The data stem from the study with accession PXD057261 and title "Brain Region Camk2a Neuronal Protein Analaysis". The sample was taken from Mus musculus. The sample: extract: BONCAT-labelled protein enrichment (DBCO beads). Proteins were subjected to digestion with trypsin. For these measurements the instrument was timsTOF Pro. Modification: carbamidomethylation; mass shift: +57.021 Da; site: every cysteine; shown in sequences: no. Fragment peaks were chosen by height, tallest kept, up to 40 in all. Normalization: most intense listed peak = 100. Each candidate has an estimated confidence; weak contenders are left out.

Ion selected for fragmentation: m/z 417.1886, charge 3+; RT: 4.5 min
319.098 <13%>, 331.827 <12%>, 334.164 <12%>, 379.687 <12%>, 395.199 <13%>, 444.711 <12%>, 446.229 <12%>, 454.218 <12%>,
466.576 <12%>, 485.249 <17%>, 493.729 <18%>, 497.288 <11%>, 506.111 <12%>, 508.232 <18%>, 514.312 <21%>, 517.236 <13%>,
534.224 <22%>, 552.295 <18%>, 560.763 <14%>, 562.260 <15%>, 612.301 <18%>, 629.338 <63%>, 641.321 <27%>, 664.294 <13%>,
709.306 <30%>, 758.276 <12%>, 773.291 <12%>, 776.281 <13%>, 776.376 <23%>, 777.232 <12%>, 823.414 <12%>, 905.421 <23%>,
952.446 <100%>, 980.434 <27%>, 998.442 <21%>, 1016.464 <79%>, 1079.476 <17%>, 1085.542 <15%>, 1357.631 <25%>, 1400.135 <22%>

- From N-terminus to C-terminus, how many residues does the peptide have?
  Peptide length = 10 residues.

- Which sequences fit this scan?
  1) ESQEM(ox)DNRPK (prob. 99%)

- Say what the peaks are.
  1016.464	y8-NH3
629.338	y5
905.421	y7
776.376	y6
514.312	y4
508.232	y8-H2O 2+
560.763	y9 2+
517.236	y8 2+
379.687	y6-H2O 2+
497.288	y4-NH3

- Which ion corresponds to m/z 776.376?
  m/z 776.376 is y6: the last 6 residues (MDNRPK), charge 1+.

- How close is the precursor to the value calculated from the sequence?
  That is an error of +2.8 ppm, since the calculated m/z is 417.1874.

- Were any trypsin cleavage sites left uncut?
  No.

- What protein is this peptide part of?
  Adaptin ear-binding coat-associated protein 1 (Necap1, Q9CR95), residues 139 to 148.